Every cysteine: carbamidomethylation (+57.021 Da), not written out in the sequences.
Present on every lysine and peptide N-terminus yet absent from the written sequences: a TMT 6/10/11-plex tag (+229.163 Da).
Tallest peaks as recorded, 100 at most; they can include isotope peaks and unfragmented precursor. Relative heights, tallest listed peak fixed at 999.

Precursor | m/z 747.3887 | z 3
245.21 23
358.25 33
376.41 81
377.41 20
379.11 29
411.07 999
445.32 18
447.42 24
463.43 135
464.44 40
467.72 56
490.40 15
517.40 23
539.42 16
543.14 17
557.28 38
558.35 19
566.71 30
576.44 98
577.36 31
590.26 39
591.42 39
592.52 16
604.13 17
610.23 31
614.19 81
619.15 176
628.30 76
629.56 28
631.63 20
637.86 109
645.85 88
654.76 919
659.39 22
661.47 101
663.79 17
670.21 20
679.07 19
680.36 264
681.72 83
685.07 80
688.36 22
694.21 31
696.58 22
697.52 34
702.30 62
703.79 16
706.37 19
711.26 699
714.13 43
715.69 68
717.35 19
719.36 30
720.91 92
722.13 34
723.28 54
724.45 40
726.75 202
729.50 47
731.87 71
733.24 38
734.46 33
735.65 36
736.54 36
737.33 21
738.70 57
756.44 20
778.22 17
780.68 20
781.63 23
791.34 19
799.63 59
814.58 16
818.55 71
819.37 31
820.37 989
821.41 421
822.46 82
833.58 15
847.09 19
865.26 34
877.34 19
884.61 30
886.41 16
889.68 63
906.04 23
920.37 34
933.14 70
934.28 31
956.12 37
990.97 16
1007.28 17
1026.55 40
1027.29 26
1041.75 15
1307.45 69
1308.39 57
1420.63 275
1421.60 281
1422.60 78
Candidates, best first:
#1 DTAYPETNDAIPM(ox)ISK: confident, 99%
Elemental formula: C92[13C]8H160N20[15N]2O33S
Mass error: -0.2 ppm
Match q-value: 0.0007
Protein match: Structural maintenance of chromosomes protein 3 (SMC3, Q9UQE7)
Residues: 597-612
Order not shown by the fragments: D1-A3, P5-D9, P12-M13
Fragment annotation: 358.25 y1-H2O | 376.41 y1 | 377.41 y1 iso1 | 411.07 y5++ | 463.43 y2 | 464.44 y2 iso1 | 517.40 b3 | 576.44 y3 | 577.36 y3 iso1 | 619.15 b9++ | 654.76 b10++ | 680.36 b4 | 711.26 b11++ | 820.37 y5 | 821.41 y5 iso1 | 933.14 b15++ | 1420.63 b11 | 1421.60 b11 iso1

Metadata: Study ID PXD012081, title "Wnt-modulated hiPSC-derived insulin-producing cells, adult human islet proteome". The sample was obtained from Homo sapiens. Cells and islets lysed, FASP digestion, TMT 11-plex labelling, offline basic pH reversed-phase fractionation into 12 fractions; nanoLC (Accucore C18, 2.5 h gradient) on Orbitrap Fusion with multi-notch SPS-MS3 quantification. Digestion protease: trypsin. Acquisition details: instrument Orbitrap Fusion, fragmentation CID. Low-resolution MS/MS; allow 0.5 m/z on fragment masses.